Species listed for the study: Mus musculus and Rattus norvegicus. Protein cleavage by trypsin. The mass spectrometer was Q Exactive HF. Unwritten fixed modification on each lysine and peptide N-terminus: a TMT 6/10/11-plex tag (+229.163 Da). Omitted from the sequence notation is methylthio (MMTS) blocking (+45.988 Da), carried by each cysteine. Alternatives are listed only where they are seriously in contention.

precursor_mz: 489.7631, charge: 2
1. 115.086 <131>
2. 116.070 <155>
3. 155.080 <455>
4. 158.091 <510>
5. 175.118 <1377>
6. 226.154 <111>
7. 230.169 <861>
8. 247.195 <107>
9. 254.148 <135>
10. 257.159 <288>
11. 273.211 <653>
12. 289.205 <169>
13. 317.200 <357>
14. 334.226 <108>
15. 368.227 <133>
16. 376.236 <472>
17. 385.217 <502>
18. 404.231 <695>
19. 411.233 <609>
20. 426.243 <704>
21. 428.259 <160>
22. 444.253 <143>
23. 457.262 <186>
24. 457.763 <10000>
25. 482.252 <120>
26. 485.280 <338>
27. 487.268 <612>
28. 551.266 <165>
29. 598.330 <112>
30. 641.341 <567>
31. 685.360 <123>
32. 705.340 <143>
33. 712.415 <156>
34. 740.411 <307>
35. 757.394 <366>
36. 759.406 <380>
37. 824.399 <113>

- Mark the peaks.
  175.12 (y1 +R), 428.26 (y4 +PGV), 317.20 (b1 +S), 404.23 (b2 +S), 551.27 (b3 +M[+15.9949]), 705.34 (b5 +PG), 158.09 (y1-NH3), 257.16 (y2-NH3), 411.23 (y4-NH3), 598.33 (y6-CH4SO), 487.27 (b3-CH4SO), 641.34 (b5-CH4SO), 740.41 (b6-CH4SO), 289.21 (a1), 376.24 (a2), 457.76 (parent-CH4SO++), 254.15 (PGV internal), 230.17 (whole tag)

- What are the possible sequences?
  1. SSM[+15.9949]PGVR | 99%

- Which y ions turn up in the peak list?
  y1 and y4.

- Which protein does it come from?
  Vimentin (Vim, P31000, Rattus norvegicus), residues 72 to 78.